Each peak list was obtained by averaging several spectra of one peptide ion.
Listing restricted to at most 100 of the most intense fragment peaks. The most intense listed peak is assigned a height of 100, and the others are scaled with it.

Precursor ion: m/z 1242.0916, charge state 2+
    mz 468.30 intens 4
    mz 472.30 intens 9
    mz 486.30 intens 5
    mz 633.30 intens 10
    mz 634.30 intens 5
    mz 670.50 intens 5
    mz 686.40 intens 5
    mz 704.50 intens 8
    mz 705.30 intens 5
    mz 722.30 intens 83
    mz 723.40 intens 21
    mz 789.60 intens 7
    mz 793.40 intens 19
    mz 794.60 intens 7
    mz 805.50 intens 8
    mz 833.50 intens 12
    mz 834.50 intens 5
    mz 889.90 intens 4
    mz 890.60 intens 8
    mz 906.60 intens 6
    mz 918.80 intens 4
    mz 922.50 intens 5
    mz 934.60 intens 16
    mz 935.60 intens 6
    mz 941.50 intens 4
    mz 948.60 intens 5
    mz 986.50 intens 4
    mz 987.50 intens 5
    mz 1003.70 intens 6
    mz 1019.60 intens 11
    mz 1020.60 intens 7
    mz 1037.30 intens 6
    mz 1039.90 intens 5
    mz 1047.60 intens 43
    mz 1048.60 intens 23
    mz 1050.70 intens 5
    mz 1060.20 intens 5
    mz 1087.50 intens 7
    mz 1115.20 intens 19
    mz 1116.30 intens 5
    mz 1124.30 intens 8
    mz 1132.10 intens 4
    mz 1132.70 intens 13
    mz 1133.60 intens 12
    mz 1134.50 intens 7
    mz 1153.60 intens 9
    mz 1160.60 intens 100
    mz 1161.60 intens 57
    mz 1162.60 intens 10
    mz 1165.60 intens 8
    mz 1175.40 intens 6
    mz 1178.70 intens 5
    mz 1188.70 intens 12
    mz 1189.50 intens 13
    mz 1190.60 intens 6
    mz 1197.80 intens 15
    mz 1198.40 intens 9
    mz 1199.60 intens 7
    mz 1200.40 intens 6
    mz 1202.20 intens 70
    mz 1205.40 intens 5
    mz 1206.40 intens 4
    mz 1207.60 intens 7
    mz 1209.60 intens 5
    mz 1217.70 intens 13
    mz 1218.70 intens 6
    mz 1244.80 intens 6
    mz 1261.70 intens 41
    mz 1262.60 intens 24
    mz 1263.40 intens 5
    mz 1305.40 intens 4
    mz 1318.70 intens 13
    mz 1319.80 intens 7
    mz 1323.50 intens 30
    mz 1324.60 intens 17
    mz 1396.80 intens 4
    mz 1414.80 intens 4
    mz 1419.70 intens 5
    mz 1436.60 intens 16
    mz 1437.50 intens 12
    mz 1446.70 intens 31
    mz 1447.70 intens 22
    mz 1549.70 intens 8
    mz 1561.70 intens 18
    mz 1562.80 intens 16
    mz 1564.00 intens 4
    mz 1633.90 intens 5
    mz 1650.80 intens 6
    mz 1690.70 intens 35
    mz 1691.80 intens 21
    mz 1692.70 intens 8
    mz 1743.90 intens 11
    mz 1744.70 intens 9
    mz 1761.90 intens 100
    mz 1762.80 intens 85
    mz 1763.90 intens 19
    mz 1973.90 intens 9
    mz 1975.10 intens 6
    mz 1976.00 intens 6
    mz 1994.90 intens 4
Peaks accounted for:
y7+: 722.30
y8+: 793.40
y9+: 922.50
y10+: 1037.30
y11+: 1165.60
y13+: 1323.50
y14+: 1436.60
y15+: 1549.70
y16+: 1650.80
b4+: 472.30
b6+: 670.50
b7+: 833.50
b8+: 934.60
b9+: 1047.60
b10+: 1160.60
b11+: 1261.70
b12+: 1318.70
b13+: 1446.70
b14+: 1561.70
b15+: 1690.70
b16+: 1761.90
b18+: 1973.90
b21++: 1124.30
b22++: 1197.80
y12-NH3+: 1205.40
y19-NH3+: 1994.90
b11-NH3+: 1244.80
b16-H2O+: 1743.90
a7+: 805.50
a8+: 906.60
a9+: 1019.60
a10+: 1132.70
y7+ isotope: 723.40
y8+ isotope: 794.60
b7+ isotope: 834.50
b8+ isotope: 935.60
b9+ isotope: 1048.60
b10+ isotope: 1161.60
y12-NH3+ isotope: 1206.40
b11+ isotope: 1262.60
b12+ isotope: 1319.80
y13+ isotope: 1324.60
y14+ isotope: 1437.50
b13+ isotope: 1447.70
b14+ isotope: 1562.80
b15+ isotope: 1691.80
b16+ isotope: 1762.80
b18+ isotope: 1975.10
Top hit: RLMAPTYTLLTGQDEAPDGSEFA
Confidence: 99%
Other contenders: -
Mods: none
Elemental formula: C108H167N27O38S
Explained intensity: 71%
Backbone bonds with an ion: 15 of 22
Protein's organism: Schizosaccharomyces pombe
Residues whose order the peaks leave open: R1-A4, P5-T6, P17-D18, G19-E21

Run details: Material from Schizosaccharomyces pombe was analysed. The experiment used CID for fragmentation. The fragment scans are low resolution (about ±0.5 m/z).